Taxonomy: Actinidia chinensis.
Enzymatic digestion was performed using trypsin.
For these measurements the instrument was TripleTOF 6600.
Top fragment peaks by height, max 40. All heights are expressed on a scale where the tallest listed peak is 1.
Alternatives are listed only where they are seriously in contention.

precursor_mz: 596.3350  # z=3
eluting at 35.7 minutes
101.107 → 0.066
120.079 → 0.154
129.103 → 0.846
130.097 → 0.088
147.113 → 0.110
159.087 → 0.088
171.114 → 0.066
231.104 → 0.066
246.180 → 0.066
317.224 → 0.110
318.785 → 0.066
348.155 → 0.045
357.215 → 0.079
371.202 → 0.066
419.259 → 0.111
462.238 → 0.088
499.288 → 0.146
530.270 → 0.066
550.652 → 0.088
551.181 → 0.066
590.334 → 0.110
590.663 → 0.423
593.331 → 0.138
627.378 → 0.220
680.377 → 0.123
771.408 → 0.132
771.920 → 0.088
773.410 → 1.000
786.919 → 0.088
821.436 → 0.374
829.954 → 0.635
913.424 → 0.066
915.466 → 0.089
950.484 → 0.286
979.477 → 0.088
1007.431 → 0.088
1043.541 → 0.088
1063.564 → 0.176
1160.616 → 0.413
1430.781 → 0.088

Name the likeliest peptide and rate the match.
KIDAAKPIEEVFEAVK - 99%

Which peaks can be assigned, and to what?
m/z 147.113: y1
m/z 246.180: y2
m/z 317.224: y3
m/z 593.331: y5
m/z 821.436: y7
m/z 950.484: y8
m/z 1063.564: y9
m/z 1160.616: y10
m/z 680.377: y12 2+
m/z 1430.781: y13
m/z 773.410: y14 2+
m/z 829.954: y15 2+
m/z 357.215: b3
m/z 499.288: b5
m/z 627.378: b6
m/z 419.259: b8 2+
m/z 771.408: b14 2+
m/z 129.103: y1-H2O
m/z 101.107: a1
m/z 590.334: p-H2O 3+
m/z 590.663: p-NH3 3+
m/z 171.114: int. AV
m/z 348.155: int. FEA
m/z 120.079: immonium F

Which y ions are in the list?
y1, y2, y3, y5, y7, y8, y9, y10, y12, y13, y14 and y15.

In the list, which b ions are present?
b3, b5, b6, b8 and b14.

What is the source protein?
adenylate kinase (CEY00_Acc17174, A0A2R6QL16), residues 183 to 198; number of other genes with the same peptide: 1.

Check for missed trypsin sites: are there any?
1, located after K1.